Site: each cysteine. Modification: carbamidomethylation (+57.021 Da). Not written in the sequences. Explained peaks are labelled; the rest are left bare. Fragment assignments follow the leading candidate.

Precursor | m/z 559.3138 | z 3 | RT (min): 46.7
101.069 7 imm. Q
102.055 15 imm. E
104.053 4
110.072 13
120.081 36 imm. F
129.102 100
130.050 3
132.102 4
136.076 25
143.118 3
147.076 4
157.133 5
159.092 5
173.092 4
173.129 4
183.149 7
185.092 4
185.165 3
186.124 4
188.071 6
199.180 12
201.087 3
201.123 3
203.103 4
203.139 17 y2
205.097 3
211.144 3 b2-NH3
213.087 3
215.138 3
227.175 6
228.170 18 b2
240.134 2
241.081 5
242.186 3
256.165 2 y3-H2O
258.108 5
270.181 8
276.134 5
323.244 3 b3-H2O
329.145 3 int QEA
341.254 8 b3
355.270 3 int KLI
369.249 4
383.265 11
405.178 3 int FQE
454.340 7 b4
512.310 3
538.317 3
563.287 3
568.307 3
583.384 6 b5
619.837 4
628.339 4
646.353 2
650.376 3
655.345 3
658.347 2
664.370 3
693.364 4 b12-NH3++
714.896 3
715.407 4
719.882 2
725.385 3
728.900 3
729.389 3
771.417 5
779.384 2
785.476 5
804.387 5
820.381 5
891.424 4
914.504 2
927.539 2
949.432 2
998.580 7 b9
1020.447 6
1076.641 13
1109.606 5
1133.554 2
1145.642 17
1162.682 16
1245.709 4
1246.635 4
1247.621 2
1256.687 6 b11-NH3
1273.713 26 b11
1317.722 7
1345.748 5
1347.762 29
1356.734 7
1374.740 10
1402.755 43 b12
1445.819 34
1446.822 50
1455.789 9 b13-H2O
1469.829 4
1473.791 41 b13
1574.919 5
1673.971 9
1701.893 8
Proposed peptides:
#1 VKLIESKEAFQEALA (confidence 0.99)
Modified residues: none | Chemical formula: C76H126N18O24 | Monoisotopic mass: 1674.9192 Da | Bond coverage: 8 of 14 | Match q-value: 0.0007 | Protein match: Thioredoxin (Txn, P10639) | Protein positions: 2-16 | Protein's organism: Mus musculus | Observed mass: 1674.920 Da | Residues whose order the peaks leave open: V1-K2, S6-A9, F10-Q11, L14-A15

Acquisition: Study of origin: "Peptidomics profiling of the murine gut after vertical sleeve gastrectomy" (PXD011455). Sample origin: Mus musculus. Recorded for this sample: extract: 80% acetonitrile supernatant, HLB solid phase extraction, reduced and alkylated peptides. No protease digestion was performed before the peptides were measured. Mass spectrometer used: Q Exactive.